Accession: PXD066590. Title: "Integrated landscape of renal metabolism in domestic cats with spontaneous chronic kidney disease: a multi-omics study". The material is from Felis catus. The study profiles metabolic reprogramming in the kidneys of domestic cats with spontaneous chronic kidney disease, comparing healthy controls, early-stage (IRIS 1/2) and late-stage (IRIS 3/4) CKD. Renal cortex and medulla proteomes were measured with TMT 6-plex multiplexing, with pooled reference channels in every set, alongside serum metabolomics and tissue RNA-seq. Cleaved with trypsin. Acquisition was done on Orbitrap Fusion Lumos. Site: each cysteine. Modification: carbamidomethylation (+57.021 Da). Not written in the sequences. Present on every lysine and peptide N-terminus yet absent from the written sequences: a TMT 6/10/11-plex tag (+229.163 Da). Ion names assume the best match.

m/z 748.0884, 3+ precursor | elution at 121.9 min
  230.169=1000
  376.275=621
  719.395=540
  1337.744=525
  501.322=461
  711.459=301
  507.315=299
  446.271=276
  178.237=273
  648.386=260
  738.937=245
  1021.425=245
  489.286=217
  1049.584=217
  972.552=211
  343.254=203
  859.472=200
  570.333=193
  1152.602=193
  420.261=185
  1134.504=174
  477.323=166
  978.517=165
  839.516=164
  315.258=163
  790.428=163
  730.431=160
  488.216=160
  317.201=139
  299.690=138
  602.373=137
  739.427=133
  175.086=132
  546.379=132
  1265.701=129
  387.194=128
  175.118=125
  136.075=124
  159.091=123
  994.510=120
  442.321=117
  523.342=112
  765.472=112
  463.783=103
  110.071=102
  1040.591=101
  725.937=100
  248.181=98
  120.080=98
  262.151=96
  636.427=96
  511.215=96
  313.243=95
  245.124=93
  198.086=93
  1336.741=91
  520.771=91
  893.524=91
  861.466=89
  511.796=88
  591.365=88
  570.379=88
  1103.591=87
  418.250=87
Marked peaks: y(1) at 376.28, y(2) at 507.32, y(4) at 719.40, y(5) at 790.43, y(6) at 861.47, y(8) at 1103.59, b(3) at 501.32, b(5) at 711.46, b(6) at 839.52, b(8) at 1040.59, cleaved tag at 230.17
Peptide matches:
- ATVPLQSNVIEAAPDMK (prob. 0.99)
Modifications: only the fixed ones; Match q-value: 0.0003; From protein: J domain-containing protein (DNAJC13, A0ABI8A840); Protein's organism: Felis catus; Neutral mass: 2241.243 Da; Order not shown by the fragments: A1-V3, P4-L5, S7-N8, I10-E11, P14-D15